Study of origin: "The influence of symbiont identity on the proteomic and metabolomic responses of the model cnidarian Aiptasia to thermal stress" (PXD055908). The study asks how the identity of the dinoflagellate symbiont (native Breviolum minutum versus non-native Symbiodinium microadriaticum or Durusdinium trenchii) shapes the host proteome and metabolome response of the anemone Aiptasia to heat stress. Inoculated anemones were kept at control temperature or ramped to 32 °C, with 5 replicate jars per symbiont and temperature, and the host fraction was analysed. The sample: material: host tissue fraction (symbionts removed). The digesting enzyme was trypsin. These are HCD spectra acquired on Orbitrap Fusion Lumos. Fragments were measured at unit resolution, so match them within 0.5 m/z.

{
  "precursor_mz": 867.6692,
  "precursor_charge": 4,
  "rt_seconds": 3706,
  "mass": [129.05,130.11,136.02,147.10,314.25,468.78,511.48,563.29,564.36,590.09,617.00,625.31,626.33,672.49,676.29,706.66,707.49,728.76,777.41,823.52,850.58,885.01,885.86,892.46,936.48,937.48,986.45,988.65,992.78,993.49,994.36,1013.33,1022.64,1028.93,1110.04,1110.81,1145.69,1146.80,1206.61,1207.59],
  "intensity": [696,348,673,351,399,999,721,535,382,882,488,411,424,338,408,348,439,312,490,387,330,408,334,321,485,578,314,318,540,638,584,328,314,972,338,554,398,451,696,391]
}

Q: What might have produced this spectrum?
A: KHQAVEENIEAYASEIQALHSQVDTLGDEDK [99%]

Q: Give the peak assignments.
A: 136.02 -> imm. Y, 147.10 -> y1, 468.78 -> b8 2+, 563.29 -> y5, 625.31 -> b11 2+, 672.49 -> y12 2+, 676.29 -> y6, 777.41 -> y7, 850.58 -> b15 2+, 885.01 -> y16 2+, 892.46 -> y8, 936.48 -> b8, 1028.93 -> y19 2+, 1110.04 -> y20 2+, 1145.69 -> y21 2+, 1206.61 -> y11, 1207.59 -> y11 13C

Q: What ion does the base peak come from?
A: m/z 468.78 represents b8 2+, namely the first 8 residues (KHQAVEEN), charge 2+.

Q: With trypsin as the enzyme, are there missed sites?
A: It contains 1, located after K1.

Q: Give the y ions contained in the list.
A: y1, y5, y6, y7, y8, y11, y12, y16, y19, y20 and y21.

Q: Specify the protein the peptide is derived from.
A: Spectrin beta chain (A0A913X4F3), residues 823 to 853; it is shared, with other genes numbering 1.